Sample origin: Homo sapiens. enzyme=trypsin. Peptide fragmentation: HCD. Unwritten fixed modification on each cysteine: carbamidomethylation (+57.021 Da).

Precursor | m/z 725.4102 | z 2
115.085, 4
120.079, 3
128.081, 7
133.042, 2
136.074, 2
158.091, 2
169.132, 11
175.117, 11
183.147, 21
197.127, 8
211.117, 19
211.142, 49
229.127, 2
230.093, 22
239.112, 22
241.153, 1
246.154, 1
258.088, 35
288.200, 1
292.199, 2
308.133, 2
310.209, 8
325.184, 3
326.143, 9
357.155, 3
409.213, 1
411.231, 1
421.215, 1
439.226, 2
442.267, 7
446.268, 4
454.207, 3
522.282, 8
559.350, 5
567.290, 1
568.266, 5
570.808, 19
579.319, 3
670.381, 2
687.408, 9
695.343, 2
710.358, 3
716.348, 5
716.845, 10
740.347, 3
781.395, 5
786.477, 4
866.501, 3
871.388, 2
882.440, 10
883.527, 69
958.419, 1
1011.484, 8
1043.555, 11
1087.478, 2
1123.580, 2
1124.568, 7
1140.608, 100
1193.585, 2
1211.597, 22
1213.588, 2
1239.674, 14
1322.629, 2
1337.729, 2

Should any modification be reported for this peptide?
No, none to report.

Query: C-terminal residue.
Arginine, written R.

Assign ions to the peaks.
imm C(cam) at 133.042; y1-NH3 at 158.091; PV-CO internal at 169.132; y1 at 175.117; a2 at 183.147; PV internal at 197.127; b2 at 211.142; PC-CO internal at 230.093; PC internal at 258.088; y2 at 288.200; b3-H2O at 292.199; b3 at 310.209; PVQ internal at 325.184; VPC internal at 357.155; y8++ at 442.267; y4 at 446.268; PVPC internal at 454.207; y9++ at 522.282; y5 at 559.350; b5 at 567.290; y10++ at 570.808; y6-NH3 at 670.381; y6 at 687.408; PCPVQL internal at 695.343; y7 at 786.477; y8-NH3 at 866.501; y8 at 883.527; y9 at 1043.555; y10-NH3 at 1123.580; y10 at 1140.608; y11 at 1239.674

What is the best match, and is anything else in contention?
LPVPCPVQLGTLR, probability 0.90

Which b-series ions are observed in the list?
b2, b3 and b5.

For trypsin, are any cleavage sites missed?
No missed sites.

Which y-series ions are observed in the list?
y1, y2, y4, y5, y6, y7, y8, y9, y10 and y11.